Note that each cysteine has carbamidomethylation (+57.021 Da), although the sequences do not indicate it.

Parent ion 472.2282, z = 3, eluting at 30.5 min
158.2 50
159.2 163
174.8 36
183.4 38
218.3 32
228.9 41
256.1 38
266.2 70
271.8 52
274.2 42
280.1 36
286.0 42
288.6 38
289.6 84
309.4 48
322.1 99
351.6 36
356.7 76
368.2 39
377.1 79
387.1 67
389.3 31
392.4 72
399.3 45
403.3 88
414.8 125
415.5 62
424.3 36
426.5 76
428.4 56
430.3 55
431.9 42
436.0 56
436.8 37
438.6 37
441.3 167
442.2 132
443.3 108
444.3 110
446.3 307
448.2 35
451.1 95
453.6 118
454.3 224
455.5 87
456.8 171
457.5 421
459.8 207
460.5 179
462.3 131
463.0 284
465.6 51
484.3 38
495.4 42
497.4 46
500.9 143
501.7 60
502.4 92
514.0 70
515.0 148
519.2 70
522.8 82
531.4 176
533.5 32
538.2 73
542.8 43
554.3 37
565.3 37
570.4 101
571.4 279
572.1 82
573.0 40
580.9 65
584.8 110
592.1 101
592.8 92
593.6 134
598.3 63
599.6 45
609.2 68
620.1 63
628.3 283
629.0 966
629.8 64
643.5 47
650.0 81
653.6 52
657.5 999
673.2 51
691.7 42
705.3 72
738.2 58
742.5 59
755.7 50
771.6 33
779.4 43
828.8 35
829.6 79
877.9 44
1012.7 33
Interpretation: TGDLDAHIAW(diox)QR
Reliability: very likely, 85%
Mods: dioxidation on W10 | Theoretical neutral mass: 1413.6637 Da | Cleavages seen: 7 of 11 | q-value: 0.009 | Stretches of unproven order: A6-H7, A9-R12
Labelled peaks: 657.5: y11++, 629.0: y10++, 457.5: y7++, 571.4: y9++, 159.2: b2, 515.0: y8++, 592.1: y4, 403.3: b8-H2O++, 705.3: y5, 387.1: b4, 274.2: b3

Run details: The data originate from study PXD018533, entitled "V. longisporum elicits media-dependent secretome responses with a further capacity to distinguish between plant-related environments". Biological source: Verticillium longisporum. The sample: strain: Vl43; material: culture supernatant (exoproteome); medium: simulated xylem medium; time: 4 days in test medium after 4 days pre-culture. The peptides result from digestion with trypsin. Fragmentation by CID; spectra measured on LTQ Orbitrap Velos. Fragment tolerance: 0.5 m/z.